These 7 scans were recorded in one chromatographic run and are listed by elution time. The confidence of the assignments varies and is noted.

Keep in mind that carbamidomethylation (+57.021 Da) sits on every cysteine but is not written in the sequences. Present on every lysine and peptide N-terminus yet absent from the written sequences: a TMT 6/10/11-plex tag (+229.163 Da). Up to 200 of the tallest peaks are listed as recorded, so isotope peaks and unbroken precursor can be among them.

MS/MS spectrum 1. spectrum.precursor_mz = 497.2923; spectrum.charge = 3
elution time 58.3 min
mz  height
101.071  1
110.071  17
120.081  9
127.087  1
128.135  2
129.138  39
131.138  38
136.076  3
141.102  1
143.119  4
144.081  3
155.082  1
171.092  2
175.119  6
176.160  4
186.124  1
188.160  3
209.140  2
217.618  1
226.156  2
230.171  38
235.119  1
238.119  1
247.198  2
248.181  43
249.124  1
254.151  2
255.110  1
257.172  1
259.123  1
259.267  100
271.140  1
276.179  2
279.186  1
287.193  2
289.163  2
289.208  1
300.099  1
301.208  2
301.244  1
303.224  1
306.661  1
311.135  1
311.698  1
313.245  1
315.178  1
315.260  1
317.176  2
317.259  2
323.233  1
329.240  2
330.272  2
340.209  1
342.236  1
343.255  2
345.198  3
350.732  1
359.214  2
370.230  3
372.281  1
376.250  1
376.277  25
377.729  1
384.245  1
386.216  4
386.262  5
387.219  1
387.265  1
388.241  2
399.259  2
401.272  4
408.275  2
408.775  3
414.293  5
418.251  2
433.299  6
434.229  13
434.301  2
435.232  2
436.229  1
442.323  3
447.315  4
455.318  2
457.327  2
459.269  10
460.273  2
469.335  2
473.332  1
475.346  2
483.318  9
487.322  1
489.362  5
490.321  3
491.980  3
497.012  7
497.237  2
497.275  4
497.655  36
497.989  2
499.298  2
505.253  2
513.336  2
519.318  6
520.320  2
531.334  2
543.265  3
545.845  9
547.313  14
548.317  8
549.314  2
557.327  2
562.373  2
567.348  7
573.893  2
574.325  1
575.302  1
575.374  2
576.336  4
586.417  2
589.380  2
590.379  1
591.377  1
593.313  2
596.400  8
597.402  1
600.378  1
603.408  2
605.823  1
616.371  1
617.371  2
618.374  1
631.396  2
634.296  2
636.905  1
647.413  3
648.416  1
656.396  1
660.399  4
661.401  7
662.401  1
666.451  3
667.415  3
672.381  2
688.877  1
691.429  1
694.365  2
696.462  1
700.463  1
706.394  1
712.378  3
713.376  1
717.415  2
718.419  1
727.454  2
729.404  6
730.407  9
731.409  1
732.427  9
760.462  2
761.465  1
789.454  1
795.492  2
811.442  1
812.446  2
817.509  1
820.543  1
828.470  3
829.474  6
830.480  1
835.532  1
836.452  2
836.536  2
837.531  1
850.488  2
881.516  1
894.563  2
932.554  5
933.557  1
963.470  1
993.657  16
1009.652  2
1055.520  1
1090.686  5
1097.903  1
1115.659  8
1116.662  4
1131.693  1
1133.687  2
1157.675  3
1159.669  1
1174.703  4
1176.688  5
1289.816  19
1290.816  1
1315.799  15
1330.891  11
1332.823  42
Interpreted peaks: 175.119 (y1), 289.163 (y2), 459.269 (y4), 672.381 (y6), 729.404 (y7), 828.470 (y8), 287.193 (b1), 434.229 (b2), 547.313 (b3), 660.399 (b4), 712.378 (y7-NH3), 811.442 (y8-NH3), 370.230 (b2-CH4SO), 483.318 (b3-CH4SO), 596.400 (b4-CH4SO), 519.318 (a3), 230.171 (tag ion), 128.135 (reporter ion), 129.138 (reporter ion), 131.138 (reporter ion), 435.232 (b2 isotope), 460.273 (y4 isotope), 520.320 (a3 isotope), 548.317 (b3 isotope), 597.402 (b4-CH4SO isotope), 661.401 (b4 isotope), 662.401 (b4 2nd isotope), 713.376 (y7-NH3 isotope), 730.407 (y7 isotope), 731.409 (y7 2nd isotope), 812.446 (y8-NH3 isotope), 829.474 (y8 isotope), 830.480 (y8 2nd isotope)
Leading candidate: GM(ox)LLVGNVGINR isolated at M+2 (75%)

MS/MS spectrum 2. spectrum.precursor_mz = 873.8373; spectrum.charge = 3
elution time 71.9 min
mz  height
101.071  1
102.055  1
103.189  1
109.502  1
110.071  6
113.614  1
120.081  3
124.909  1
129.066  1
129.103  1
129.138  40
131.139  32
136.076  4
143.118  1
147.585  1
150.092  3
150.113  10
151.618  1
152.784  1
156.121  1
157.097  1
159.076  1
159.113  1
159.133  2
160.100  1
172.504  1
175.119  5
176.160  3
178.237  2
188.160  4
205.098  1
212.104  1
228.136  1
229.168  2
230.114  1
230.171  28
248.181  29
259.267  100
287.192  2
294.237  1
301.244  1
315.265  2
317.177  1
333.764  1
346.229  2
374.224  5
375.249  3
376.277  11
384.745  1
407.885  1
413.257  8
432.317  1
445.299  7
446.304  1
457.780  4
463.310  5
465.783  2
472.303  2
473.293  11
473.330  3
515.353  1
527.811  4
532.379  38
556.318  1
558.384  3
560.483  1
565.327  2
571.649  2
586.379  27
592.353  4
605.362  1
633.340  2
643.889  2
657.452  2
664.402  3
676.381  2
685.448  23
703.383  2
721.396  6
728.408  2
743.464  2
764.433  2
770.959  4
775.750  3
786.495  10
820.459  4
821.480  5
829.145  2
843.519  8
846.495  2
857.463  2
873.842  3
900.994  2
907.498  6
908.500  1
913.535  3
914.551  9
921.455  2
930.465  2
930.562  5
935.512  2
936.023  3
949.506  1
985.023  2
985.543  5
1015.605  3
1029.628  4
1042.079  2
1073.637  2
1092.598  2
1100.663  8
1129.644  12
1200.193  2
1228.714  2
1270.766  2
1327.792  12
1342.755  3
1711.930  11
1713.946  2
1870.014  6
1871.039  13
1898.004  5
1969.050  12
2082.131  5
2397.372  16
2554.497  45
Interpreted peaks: 175.119 (y1), 532.379 (y2), 287.192 (b1), 374.224 (b2), 473.293 (b3), 586.379 (b4), 685.448 (b5), 786.495 (b6), 843.519 (b7), 914.551 (b8), 1015.605 (b9), 1129.644 (b11), 1228.714 (b12), 1342.755 (b14), 515.353 (y2-NH3), 743.464 (y4-NH3), 930.562 (y6-CH4SO), 1029.628 (y7-CH4SO), 1100.663 (y8-CH4SO), 1270.766 (y10-CH4SO), 1327.792 (y11-CH4SO), 346.229 (a2), 445.299 (a3), 558.384 (a4), 657.452 (a5), 873.842 (prec+++), 212.104 (internal TGA-H2O), 228.136 (internal GGI), 230.114 (internal TGA), 230.171 (tag ion), 129.138 (reporter ion), 131.139 (reporter ion), 446.304 (a3 isotope)
Leading candidate: GSVLVTGATGGVGGIAVSM(ox)LN(deam)KR (90%)
Cleavages seen: 14 of 22

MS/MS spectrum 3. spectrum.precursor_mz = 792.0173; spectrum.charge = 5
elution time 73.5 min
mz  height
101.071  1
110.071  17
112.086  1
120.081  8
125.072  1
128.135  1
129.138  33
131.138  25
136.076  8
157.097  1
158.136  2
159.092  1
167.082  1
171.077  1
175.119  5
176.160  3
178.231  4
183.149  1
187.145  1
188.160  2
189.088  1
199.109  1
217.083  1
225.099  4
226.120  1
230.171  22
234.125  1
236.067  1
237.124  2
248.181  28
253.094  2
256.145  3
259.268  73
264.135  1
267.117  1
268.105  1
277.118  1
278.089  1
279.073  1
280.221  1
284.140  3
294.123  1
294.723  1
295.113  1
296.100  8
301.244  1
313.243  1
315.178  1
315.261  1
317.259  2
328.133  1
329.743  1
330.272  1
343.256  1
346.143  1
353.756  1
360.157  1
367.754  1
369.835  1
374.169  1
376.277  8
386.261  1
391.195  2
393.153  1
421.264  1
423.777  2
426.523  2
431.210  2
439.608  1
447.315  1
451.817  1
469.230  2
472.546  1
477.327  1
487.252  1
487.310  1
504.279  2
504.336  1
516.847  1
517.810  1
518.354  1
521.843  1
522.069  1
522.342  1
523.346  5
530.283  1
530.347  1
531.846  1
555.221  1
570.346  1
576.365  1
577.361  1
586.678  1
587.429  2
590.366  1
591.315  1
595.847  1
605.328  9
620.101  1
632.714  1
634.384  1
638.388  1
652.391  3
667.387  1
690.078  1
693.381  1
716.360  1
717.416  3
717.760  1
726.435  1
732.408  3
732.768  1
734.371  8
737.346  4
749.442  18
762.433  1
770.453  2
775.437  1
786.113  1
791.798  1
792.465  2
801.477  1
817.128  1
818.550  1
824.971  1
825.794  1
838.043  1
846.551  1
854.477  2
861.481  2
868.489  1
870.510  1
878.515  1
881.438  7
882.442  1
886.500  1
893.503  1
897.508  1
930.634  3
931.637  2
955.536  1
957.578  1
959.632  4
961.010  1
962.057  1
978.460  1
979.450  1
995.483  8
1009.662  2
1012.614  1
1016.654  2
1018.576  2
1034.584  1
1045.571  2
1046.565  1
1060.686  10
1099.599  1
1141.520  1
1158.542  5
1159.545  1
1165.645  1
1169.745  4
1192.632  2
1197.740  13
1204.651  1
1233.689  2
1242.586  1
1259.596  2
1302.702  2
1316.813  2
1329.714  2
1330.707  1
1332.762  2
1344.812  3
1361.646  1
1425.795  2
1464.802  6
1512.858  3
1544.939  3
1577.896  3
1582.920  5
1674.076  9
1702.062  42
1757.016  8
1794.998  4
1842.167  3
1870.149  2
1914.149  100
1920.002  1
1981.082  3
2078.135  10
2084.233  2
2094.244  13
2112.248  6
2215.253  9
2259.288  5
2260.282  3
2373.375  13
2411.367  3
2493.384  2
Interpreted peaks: 175.119 (y1), 391.195 (y3), 504.279 (y4), 605.328 (y5), 734.371 (y6), 881.438 (y7), 995.483 (y8), 1158.542 (y9), 1259.596 (y10), 587.429 (b1), 846.551 (b4), 423.777 (b4++), 959.632 (b5), 1060.686 (b6), 1197.740 (b7), 1344.812 (b8), 1702.062 (b9), 1914.149 (b11), 957.578 (b11++), 2112.248 (b13), 2259.288 (b14), 2493.384 (b16), 374.169 (y3-NH3), 487.252 (y4-NH3), 716.360 (y6-H2O), 978.460 (y8-NH3), 1141.520 (y9-NH3), 521.843 (b6-H2O++), 590.366 (b7-H2O++), 2094.244 (b13-H2O), 818.550 (a4), 931.637 (a5), 1169.745 (a7), 1316.813 (a8), 1674.076 (a9), 171.077 (internal ST-H2O), 189.088 (internal ST), 199.109 (internal PT), 217.083 (internal SE), 267.117 (internal M(ox)F-CO), 277.118 (internal FE), 295.113 (internal M(ox)F), 328.133 (internal PTM(ox)-H2O), 346.143 (internal PTM(ox)), 570.346 (internal KPD), 717.416 (internal FKPD), 110.071 (imm H), 112.086 (imm R-NH3), 120.081 (imm F), 136.076 (imm Y), 230.171 (tag ion), 128.135 (reporter ion), 129.138 (reporter ion), 131.138 (reporter ion), 522.342 (b6-H2O++ isotope), 882.442 (y7 isotope), 1159.545 (y9 isotope), 2260.282 (b14 isotope)
Leading candidate: KTGTLTHFKPDPTM(ox)FSTTTYNFETLSER isolated at M+2 (98%)
Cleavages seen: 20 of 27

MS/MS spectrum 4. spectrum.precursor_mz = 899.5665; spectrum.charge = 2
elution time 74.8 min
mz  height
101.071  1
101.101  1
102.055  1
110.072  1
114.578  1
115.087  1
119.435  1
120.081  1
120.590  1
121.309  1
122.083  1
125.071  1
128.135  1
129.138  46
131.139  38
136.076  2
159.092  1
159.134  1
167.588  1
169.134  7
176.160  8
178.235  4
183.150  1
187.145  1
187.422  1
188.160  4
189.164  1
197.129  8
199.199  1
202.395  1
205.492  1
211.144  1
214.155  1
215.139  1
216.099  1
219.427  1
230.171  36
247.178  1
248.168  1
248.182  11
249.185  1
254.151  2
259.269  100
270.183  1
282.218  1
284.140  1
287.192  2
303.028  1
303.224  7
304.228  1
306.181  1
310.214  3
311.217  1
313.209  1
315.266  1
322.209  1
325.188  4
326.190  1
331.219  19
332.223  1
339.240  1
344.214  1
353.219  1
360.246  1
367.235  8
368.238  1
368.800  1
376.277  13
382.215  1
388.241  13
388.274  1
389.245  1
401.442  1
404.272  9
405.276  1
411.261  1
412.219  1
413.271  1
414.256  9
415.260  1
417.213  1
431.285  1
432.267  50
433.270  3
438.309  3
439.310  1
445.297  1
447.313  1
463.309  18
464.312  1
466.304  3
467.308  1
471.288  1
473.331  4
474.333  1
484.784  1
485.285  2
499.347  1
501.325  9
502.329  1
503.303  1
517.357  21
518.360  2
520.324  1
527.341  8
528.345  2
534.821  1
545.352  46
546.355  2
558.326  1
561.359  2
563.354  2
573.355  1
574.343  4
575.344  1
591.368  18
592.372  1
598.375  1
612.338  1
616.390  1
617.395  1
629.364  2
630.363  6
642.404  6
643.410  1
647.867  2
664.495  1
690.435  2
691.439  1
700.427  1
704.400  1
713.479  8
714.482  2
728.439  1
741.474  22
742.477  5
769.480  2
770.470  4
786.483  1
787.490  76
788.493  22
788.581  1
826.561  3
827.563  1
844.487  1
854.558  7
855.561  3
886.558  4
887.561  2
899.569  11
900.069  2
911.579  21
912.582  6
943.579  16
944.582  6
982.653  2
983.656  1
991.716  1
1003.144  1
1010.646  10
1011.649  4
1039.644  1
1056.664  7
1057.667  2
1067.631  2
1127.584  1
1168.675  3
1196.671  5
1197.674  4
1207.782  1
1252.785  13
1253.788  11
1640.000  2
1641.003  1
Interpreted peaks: 376.277 (y1), 463.309 (y2), 591.368 (y3), 690.435 (y4), 787.490 (y5), 886.558 (y6), 943.579 (y7), 1056.664 (y8), 1252.785 (y10), 331.219 (b1), 432.267 (b2), 545.352 (b3), 642.404 (b4), 741.474 (b5), 854.558 (b6), 911.579 (b7), 1010.646 (b8), 445.297 (y2-H2O), 573.355 (y3-H2O), 574.343 (y3-NH3), 769.480 (y5-H2O), 770.470 (y5-NH3), 1039.644 (y8-NH3), 520.324 (y8-NH3++), 414.256 (b2-H2O), 527.341 (b3-H2O), 303.224 (a1), 404.272 (a2), 517.357 (a3), 713.479 (a5), 826.561 (a6), 982.653 (a8), 169.134 (internal PV-CO), 183.150 (internal LP-CO), 187.145 (internal TL-CO), 197.129 (internal PV), 211.144 (internal LP), 215.139 (internal TL), 216.099 (internal QS), 254.151 (internal GVP), 270.183 (internal VIG), 310.214 (internal LPV), 325.188 (internal PVQ), 353.219 (internal GVPV), 367.235 (internal PVIG), 411.261 (internal TLPV), 412.219 (internal PVQS), 466.304 (internal PVIGV), 563.354 (internal PVIGVP), 101.071 (imm Q), 230.171 (tag ion), 128.135 (reporter ion), 129.138 (reporter ion), 131.139 (reporter ion), 304.228 (a1 isotope), 311.217 (internal LPV isotope), 326.190 (internal PVQ isotope), 332.223 (b1 isotope), 368.238 (internal PVIG isotope), 405.276 (a2 isotope), 415.260 (b2-H2O isotope), 433.270 (b2 isotope), 464.312 (y2 isotope), 467.308 (internal PVIGV isotope), 518.360 (a3 isotope), 528.345 (b3-H2O isotope), 546.355 (b3 isotope), 575.344 (y3-NH3 isotope), 592.372 (y3 isotope), 643.410 (b4 isotope), 691.439 (y4 isotope), 714.482 (a5 isotope), 742.477 (b5 isotope), 788.493 (y5 isotope), 827.563 (a6 isotope), 855.561 (b6 isotope), 887.561 (y6 isotope), 912.582 (b7 isotope), 944.582 (y7 isotope), 983.656 (a8 isotope), 1011.649 (b8 isotope), 1057.667 (y8 isotope), 1253.788 (y10 isotope)
Leading candidate: TTLPVIGVPVQSK isolated at M+1 (99%)
Cleavages seen: 12 of 12

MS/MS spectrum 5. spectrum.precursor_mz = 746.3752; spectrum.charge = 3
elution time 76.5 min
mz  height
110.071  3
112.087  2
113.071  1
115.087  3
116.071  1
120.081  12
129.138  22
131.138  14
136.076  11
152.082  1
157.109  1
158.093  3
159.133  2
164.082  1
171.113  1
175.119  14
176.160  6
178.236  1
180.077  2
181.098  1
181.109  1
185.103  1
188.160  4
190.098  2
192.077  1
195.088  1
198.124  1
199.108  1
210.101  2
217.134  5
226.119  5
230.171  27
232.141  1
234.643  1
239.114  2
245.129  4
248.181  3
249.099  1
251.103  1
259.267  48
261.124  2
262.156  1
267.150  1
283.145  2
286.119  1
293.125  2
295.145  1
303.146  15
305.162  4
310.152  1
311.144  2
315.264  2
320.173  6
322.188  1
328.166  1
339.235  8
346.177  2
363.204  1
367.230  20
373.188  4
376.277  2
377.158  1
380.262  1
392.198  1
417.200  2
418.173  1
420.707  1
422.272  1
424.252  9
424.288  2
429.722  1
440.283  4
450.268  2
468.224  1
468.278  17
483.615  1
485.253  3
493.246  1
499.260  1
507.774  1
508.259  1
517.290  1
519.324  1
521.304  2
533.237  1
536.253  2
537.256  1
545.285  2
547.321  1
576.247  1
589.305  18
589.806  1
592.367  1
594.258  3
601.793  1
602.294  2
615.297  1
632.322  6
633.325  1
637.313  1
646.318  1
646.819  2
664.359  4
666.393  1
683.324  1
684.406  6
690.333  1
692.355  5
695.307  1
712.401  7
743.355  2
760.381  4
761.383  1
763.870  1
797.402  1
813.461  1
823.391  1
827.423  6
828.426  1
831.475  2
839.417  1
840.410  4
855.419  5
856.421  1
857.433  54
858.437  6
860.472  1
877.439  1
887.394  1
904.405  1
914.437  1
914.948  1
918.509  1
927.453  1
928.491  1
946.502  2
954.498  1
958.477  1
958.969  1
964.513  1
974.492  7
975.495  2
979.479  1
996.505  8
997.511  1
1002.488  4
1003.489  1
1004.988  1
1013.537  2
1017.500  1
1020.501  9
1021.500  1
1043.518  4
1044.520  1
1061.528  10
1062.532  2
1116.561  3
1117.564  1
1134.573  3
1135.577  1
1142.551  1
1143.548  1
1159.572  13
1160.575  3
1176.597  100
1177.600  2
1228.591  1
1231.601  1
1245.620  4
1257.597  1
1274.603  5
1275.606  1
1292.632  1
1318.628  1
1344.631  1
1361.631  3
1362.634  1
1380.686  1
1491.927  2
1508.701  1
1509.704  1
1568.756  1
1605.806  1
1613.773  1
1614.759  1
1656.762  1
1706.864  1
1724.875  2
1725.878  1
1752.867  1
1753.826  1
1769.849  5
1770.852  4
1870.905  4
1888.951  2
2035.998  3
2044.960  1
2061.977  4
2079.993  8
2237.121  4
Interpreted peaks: 175.119 (y1), 322.188 (y2), 485.253 (y3), 632.322 (y4), 760.381 (y5), 857.433 (y6), 1013.537 (y7), 1176.597 (y8), 646.318 (y9++), 1769.849 (y13), 1870.905 (y14), 367.230 (b1), 468.278 (b2), 234.643 (b2++), 712.401 (b4), 946.502 (b6), 1061.528 (b7), 1380.686 (b9), 1605.806 (b11), 1752.867 (b12), 958.477 (b13++), 157.109 (y1-H2O), 158.093 (y1-NH3), 305.162 (y2-NH3), 468.224 (y3-NH3), 615.297 (y4-NH3), 743.355 (y5-NH3), 840.410 (y6-NH3), 420.707 (y6-NH3++), 996.505 (y7-NH3), 1159.572 (y8-NH3), 1274.603 (y9-NH3), 1361.631 (y10-NH3), 1508.701 (y11-NH3), 450.268 (b2-H2O), 547.321 (b3-H2O), 928.491 (b6-H2O), 1043.518 (b7-H2O), 339.235 (a1), 440.283 (a2), 684.406 (a4), 918.509 (a6), 1724.875 (a12), 2237.121 (prec), 171.113 (internal TP-CO), 181.098 (internal TP-H2O), 198.124 (internal PQ-CO), 199.108 (internal TP), 217.134 (internal PF-CO), 226.119 (internal PQ), 245.129 (internal PF), 267.150 (internal FF-CO), 295.145 (internal FF), 320.173 (internal YR), 328.166 (internal TPF-H2O), 346.177 (internal TPF), 373.188 (internal PQF), 392.198 (internal PFF), 493.246 (internal TPFF), 536.253 (internal PQFY), 545.285 (internal YRPQ), 594.258 (internal PFFSN(deam)), 683.324 (internal PQFYF), 110.071 (imm H), 112.087 (imm R-NH3), 120.081 (imm F), 136.076 (imm Y), 230.171 (tag ion), 129.138 (reporter ion), 131.138 (reporter ion), 537.256 (internal PQFY isotope), 633.325 (y4 isotope), 646.819 (y9++ isotope), 761.383 (y5 isotope), 858.437 (y6 isotope), 997.511 (y7-NH3 isotope), 1044.520 (b7-H2O isotope), 1062.532 (b7 isotope), 1160.575 (y8-NH3 isotope), 1177.600 (y8 isotope), 1275.606 (y9-NH3 isotope), 1362.634 (y10-NH3 isotope), 1509.704 (y11-NH3 isotope), 1725.878 (a12 isotope), 1770.852 (y13 isotope)
Leading candidate: HTPFFSN(deam)YRPQFYFR (99%)
Cleavages seen: 12 of 14

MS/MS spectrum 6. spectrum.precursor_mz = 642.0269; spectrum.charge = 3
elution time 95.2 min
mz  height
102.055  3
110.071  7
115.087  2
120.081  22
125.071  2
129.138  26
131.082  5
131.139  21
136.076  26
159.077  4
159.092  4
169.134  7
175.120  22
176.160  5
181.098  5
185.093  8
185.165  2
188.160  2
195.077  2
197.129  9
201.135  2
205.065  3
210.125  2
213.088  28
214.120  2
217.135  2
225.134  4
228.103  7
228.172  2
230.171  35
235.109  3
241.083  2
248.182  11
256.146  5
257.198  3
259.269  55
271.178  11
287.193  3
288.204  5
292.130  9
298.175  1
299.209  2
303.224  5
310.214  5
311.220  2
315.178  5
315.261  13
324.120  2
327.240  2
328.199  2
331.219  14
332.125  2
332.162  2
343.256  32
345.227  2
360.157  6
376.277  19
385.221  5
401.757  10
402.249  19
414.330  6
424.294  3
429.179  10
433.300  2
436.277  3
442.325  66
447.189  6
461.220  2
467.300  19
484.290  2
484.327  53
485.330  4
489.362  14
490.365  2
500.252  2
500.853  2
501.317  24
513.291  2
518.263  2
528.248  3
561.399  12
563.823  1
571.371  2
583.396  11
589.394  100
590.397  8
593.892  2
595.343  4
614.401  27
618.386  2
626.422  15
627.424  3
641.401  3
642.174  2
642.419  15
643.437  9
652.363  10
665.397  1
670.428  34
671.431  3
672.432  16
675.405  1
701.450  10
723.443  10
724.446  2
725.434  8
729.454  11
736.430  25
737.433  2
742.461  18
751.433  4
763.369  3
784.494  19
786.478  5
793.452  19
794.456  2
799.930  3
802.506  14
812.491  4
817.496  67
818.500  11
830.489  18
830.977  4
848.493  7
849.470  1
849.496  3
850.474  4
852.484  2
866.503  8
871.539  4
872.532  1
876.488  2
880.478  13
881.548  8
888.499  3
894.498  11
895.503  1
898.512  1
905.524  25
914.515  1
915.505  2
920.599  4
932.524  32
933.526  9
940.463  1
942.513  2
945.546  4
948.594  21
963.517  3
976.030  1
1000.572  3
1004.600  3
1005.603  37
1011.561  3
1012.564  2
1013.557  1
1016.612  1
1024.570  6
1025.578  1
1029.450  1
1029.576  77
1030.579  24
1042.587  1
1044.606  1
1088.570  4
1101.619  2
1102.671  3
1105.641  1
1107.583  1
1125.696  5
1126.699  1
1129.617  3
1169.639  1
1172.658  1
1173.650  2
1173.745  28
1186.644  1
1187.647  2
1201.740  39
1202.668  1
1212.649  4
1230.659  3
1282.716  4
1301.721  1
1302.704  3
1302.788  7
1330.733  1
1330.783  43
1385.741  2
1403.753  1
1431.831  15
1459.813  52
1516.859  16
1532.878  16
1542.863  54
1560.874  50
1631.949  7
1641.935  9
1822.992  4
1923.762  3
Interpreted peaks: 175.120 (y1), 288.204 (y2), 484.327 (y4), 583.396 (y5), 670.428 (y6), 817.496 (y7), 932.524 (y8), 1029.576 (y9), 1187.647 (y11), 343.256 (b1), 442.325 (b2), 589.394 (b3), 736.430 (b4), 793.452 (b5), 894.498 (b6), 271.178 (y2-NH3), 467.300 (y4-NH3), 914.515 (y8-H2O), 915.505 (y8-NH3), 1011.561 (y9-H2O), 1169.639 (y11-H2O), 672.432 (b4-CH4SO), 729.454 (b5-CH4SO), 876.488 (b6-H2O), 1042.587 (b8-CH4SO), 1088.570 (b8-H2O), 315.261 (a1), 414.330 (a2), 561.399 (a3), 866.503 (a6), 310.214 (internal PVL), 360.157 (internal PDF), 447.189 (internal PDFS), 120.081 (imm F), 230.171 (tag ion), 129.138 (reporter ion), 131.139 (reporter ion), 311.220 (internal PVL isotope), 485.330 (y4 isotope), 590.397 (b3 isotope), 671.431 (y6 isotope), 737.433 (b4 isotope), 794.456 (b5 isotope), 818.500 (y7 isotope), 895.503 (b6 isotope), 933.526 (y8 isotope), 1012.564 (y9-H2O isotope), 1030.579 (y9 isotope)
Leading candidate: IVFM(ox)GTPDFSVPVLR isolated at M+1 (99%)
Cleavages seen: 13 of 14

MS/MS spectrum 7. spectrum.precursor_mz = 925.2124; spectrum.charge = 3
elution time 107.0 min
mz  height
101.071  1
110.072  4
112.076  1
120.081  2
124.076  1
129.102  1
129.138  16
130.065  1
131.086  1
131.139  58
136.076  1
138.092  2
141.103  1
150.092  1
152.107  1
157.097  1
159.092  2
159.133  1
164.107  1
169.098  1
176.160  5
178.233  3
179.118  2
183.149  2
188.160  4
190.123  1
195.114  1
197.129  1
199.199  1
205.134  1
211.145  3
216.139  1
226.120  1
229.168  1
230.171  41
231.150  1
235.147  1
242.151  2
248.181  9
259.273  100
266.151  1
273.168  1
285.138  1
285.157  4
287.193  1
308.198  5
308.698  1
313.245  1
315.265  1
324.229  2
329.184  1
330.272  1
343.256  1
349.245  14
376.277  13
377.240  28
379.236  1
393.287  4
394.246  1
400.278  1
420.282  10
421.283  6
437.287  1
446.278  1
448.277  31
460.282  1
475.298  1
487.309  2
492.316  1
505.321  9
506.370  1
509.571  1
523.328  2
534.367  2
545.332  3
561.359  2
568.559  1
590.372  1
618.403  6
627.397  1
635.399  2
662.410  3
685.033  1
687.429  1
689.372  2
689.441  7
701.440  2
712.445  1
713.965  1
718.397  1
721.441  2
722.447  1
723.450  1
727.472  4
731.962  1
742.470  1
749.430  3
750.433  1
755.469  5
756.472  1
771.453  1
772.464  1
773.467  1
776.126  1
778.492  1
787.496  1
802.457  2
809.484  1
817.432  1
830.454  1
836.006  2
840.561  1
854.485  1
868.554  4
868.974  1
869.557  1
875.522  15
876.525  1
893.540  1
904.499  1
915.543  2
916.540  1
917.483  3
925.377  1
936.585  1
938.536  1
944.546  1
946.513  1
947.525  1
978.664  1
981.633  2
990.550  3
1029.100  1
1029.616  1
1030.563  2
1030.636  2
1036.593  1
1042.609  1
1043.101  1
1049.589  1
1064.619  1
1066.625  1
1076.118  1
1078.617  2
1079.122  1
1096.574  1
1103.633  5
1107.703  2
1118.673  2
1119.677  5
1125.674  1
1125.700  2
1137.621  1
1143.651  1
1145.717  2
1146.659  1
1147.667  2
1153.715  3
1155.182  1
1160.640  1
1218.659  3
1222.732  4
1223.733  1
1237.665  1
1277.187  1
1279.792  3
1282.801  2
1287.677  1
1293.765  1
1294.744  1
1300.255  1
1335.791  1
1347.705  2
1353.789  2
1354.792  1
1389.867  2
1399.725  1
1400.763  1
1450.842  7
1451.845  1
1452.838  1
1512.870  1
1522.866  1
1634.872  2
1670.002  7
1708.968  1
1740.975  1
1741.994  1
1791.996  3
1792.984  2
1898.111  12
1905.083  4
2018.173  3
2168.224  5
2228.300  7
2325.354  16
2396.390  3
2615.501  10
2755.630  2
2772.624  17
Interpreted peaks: 376.277 (y1), 505.321 (y2), 618.403 (y3), 689.441 (y4), 875.522 (y5), 990.550 (y6), 1103.633 (y7), 1218.659 (y8), 1347.705 (y9), 1791.996 (y11), 1905.083 (y12), 2018.173 (y13), 2228.300 (y15), 2325.354 (y16), 2396.390 (y17), 377.240 (b1), 448.277 (b2), 545.332 (b3), 755.469 (b5), 868.554 (b6), 981.633 (b7), 1670.002 (b11), 1898.111 (b13), 487.309 (y2-H2O), 349.245 (a1), 420.282 (a2), 727.472 (a5), 840.561 (a6), 2772.624 (prec), 141.103 (internal AP-CO), 169.098 (internal AP), 183.149 (internal PL-CO), 195.114 (internal PP), 211.145 (internal PL), 266.151 (internal APP), 308.198 (internal PPL), 324.229 (internal PLI), 379.236 (internal APPL), 421.283 (internal PPLI), 534.367 (internal PPLII), 687.429 (internal ISKE), 689.372 (internal SKED), 120.081 (imm F), 159.092 (imm W), 230.171 (tag ion), 129.138 (reporter ion), 131.139 (reporter ion), 756.472 (b5 isotope), 869.557 (b6 isotope), 876.525 (y5 isotope), 1792.984 (y11 isotope)
Leading candidate: FAPPLIISKEDLDWAIEK isolated at M+1 (99%)
Cleavages seen: 15 of 17

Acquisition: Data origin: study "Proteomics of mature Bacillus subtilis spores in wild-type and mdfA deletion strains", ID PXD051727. This sample is of Bacillus subtilis PY79 origin. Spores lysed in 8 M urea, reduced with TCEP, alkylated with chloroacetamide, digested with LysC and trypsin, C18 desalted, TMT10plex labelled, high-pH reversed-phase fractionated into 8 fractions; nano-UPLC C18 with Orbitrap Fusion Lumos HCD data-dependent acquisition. Conditions of this sample: strain: PY79; material: mature spores; extract: high pH reversed-phase peptide fraction; fraction: 7. Proteins were subjected to digestion with trypsin.